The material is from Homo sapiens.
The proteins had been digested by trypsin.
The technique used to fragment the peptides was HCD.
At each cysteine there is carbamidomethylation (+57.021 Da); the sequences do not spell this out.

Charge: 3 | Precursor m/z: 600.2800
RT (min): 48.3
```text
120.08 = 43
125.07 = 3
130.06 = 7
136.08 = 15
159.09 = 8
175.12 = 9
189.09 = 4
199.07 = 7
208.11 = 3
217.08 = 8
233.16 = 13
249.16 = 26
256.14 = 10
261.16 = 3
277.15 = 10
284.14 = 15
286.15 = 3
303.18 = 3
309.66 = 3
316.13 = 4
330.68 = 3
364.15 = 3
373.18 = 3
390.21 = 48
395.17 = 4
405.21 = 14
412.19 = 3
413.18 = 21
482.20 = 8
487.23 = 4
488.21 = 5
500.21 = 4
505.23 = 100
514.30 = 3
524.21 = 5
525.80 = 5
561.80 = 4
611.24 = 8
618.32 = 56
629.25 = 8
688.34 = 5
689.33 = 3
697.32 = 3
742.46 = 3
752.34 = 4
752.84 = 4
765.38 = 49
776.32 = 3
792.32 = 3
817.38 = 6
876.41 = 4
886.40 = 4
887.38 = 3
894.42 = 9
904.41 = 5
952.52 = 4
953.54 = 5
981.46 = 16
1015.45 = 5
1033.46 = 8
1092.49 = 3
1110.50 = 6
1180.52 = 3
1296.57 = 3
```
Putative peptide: YIQPWESEFIDSQR picked at isotope +1
Confidence: 0.90
Modifications: none | Monoisotopic mass: 1796.8370 Da | Cleavages seen: 12 of 13 | Protein match: Pre-mRNA-processing-splicing factor 8 (PRPF8, Q6P2Q9) | Position in protein: 1371-1384 | Organism: Homo sapiens | Observed mass: 1797.818 Da (M+1 peak) | Stretches of unproven order: Y1-I2
Ion assignments: y4 = 505.23, y5 = 618.32, y6 = 765.38, y3 = 390.21, immonium F = 120.08, a2 = 249.16, internal PWE = 413.18, y8 = 981.46, internal PW = 284.14, immonium Y = 136.08, b3 = 405.21, internal FI-28 = 233.16, b2 = 277.15, internal PW-28 = 256.14, y1 = 175.12, y7 = 894.42, b8 = 1033.46, internal PWESE = 629.25, immonium W = 159.09, internal ES = 217.08, internal ES-18 = 199.07, b6 = 817.38, y9 = 1110.50, b5 = 688.34, y4-17 = 488.21, b7 = 904.41, b8-18 = 1015.45, internal PWE-18 = 395.17, b7-18 = 886.40, internal WE = 316.13, internal PWES = 500.21, y12-18^2+ iso1 = 752.84, y12-18^2+ = 752.34, y4-18 = 487.23, y7-18 = 876.41, internal ES-28 = 189.09, internal PWESEF = 776.32, y2-17 = 286.15, internal FI = 261.16, y11^2+ = 697.32, internal SEF = 364.15, b9 = 1180.52, y2 = 303.18, y9-18 = 1092.49, y5^2+ = 309.66, b7-17 = 887.38, y3-17 = 373.18, internal QPW = 412.19, y10 = 1296.57